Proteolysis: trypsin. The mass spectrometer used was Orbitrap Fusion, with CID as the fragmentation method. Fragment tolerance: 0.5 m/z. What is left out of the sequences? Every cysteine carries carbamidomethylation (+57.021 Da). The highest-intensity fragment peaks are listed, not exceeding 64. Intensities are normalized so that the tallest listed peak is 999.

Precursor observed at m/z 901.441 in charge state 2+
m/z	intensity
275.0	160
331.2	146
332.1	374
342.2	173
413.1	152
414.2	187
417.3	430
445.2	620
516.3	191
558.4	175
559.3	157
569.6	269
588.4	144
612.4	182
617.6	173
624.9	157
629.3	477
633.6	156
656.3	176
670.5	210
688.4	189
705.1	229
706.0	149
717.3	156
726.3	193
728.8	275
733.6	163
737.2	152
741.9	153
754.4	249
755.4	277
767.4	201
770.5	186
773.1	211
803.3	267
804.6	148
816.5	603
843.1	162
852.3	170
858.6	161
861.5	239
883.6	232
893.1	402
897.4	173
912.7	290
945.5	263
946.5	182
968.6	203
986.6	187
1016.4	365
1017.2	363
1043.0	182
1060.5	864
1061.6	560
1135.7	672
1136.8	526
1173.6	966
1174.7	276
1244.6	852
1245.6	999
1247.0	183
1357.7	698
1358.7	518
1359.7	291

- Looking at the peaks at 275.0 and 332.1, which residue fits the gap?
  The residue matching the gap of 57.1 is glycine (G), residue mass 57.0.

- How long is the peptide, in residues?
  Residue count: 16.

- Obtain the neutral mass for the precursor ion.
  1800.867 Da, the result of (m/z minus 1.00728) times 2.

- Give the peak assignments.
  m/z 1173.6: y10
m/z 1060.5: y9
m/z 1244.6: y11
m/z 1357.7: y12
m/z 445.2: b4
m/z 816.5: y7
m/z 1061.6: y9 iso1
m/z 1358.7: y12 iso1
m/z 629.3: b6
m/z 332.1: b3
m/z 1174.7: y10 iso1
m/z 945.5: y8
m/z 986.6: b9
m/z 946.5: y8 iso1
m/z 275.0: b2

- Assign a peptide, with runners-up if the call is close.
  NCGIIALDEPTTNLDR
Estimated probability: 0.99

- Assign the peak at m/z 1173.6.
  m/z 1173.6 is labelled y10, which refers to the last 10 residues (LDEPTTNLDR), charge 1+.